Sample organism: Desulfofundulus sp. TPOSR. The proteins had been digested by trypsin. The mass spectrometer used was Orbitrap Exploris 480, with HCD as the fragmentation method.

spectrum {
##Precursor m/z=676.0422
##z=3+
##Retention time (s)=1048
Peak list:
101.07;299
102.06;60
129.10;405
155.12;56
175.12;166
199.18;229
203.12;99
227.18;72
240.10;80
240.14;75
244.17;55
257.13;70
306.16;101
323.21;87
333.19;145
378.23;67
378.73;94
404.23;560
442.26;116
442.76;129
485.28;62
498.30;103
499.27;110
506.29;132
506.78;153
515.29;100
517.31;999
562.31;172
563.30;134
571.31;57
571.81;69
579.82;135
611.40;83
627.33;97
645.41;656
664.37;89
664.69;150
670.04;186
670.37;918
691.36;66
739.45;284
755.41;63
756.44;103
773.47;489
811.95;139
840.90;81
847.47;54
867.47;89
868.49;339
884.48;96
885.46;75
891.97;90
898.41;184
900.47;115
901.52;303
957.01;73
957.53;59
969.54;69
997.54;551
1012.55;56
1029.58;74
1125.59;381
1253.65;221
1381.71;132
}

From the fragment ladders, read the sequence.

Converting the precursor at m/z 676.0422 (3+) to neutral mass gives 2025.105 Da.

y series read C-terminus first; origin at water plus a proton (19.018):
y1 175.12: +156.10 = R
y3 333.19: +158.07 = maybe A + S, or G + T; order not shown
y4 404.23: +71.04 = A
y5 517.31: +113.08 = L/I
y6 645.41: +128.10 = K
y7 773.47: +128.06 = Q
y8 901.52: +128.05 = Q
y9 1029.58: +128.06 = Q
How far from the last y ion to MH+? 996.53 = residues not identified by this step

b ladder, starting at 1.007 for a proton, read from the N-terminus:
b2 227.18: +226.17 = perhaps L/I + L/I
b4 498.30: +271.12 = maybe D + R; order not shown
b5 611.40: +113.10 = L/I
b6 739.45: +128.05 = Q
b7 868.49: +129.04 = E
b8 997.54: +129.05 = E
b9 1125.59: +128.05 = Q
b10 1253.65: +128.06 = Q
b11 1381.71: +128.06 = Q

What the steps support is [226.17 Da][271.12 Da]LQEEQQQKLA[158.07 Da]R; they leave the rest open. Each L may be isoleucine.

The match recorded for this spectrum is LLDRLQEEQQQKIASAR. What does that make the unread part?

226.17 = LL (calculated 226.168)
271.12 = DR (calculated 271.128)
158.07 = SA (calculated 158.069)
The peptide's calculated mass is 2025.097 Da.

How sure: 0.99
Peaks accounted for: 517.31 is y5 | 670.37 is precursor-17(3+) | 645.41 is y6 | 404.23 is y4 | 997.54 is b8 | 773.47 is y7 | 1125.59 is b9 | 868.49 is b7 | 901.52 is y8 | 101.07 is Imm-Q | 739.45 is b6 | 199.18 is a2 | 1253.65 is b10 | 670.04 is precursor-18(3+) | 562.31 is y14(3+) | 175.12 is y1 | 506.78 is y9-17(2+) | 333.19 is y3 | 811.95 is b13(2+) | 579.82 is y10(2+) | 563.30 is b9(2+) | 1381.71 is b11 | 506.29 is y9-18(2+) | 442.76 is y8-17(2+) | 442.26 is y8-18(2+) | 900.47 is y15(2+) | 499.27 is b8(2+) | 498.30 is b4 | 756.44 is y7-17 | 515.29 is y9(2+) | 627.33 is b10(2+) | 378.73 is y7-17(2+) | 891.97 is y15-17(2+) | 323.21 is y6(2+) | 611.40 is b5 | 1029.58 is y9 | 957.01 is y16(2+) | 227.18 is b2 | 257.13 is QQ internal | 571.81 is y10-17(2+) iso1 | 969.54 is a8 | 378.23 is y7-18(2+) | 691.36 is b11(2+) | 755.41 is b12(2+) | 102.06 is Imm-E | 571.31 is y10-17(2+) | 1012.55 is y9-17 | 847.47 is b14(2+)